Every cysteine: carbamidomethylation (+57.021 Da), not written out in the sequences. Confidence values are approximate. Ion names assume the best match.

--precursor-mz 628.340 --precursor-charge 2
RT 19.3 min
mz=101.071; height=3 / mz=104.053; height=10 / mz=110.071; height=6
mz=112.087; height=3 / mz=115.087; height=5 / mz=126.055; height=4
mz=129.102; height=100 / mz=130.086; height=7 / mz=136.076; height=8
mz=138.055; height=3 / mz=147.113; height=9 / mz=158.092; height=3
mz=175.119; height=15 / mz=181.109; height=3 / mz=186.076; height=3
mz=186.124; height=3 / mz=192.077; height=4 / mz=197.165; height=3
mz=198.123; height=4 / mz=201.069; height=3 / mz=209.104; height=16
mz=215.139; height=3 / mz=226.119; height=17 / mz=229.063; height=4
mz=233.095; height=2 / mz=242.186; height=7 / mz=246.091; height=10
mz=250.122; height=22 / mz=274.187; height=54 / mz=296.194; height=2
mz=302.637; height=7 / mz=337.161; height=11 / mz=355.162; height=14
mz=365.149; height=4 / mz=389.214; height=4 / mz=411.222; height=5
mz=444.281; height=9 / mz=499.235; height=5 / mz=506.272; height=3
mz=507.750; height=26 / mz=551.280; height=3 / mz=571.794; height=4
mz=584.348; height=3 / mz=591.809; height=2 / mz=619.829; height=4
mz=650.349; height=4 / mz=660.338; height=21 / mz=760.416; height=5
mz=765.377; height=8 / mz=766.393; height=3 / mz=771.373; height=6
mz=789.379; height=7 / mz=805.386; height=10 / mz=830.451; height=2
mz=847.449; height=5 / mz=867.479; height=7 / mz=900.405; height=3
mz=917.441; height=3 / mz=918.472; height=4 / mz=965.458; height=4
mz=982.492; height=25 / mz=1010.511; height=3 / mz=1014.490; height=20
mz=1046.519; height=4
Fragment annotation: Imm-R-NH3 = 112.087 | y1-NH3+ = 158.092 | y1+ = 175.119 | y2+ = 274.187 | y3+ = 389.214 | b5+ = 584.348 | p-NH3++ = 619.829 | b9-NH3+ = 965.458 | b9+ = 982.492
Likeliest peptide: RLVTNPADDVR
Reliability: 90%
Monoisotopic mass: 1254.6680 Da; Intensity explained: 20%; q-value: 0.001; From protein: FAS associated factor 2 (EmuJ_001033500, A0A068YK11); Position in protein: 88-98; Species: Echinococcus multilocularis; Observed mass: 1254.665 Da; Order taken from the database: R1-N5, P6-D8
Another precursor seems to contribute: MNYSGSTAPTVK (2+, m/z 628.30): y1+ = 147.113 | b2+ = 246.091 | y4+ = 444.281 | y8+ = 760.416 | y9+ = 847.449 | y10+ = 1010.511

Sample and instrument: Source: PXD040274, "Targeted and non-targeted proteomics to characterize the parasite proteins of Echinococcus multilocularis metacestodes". Species sampled: Echinococcus multilocularis. Experimental condition: material: metacestode vesicle tissue; method: nanoLC C18, Q Exactive, data-dependent label-free. Digestion: trypsin. Precursors were fragmented using HCD.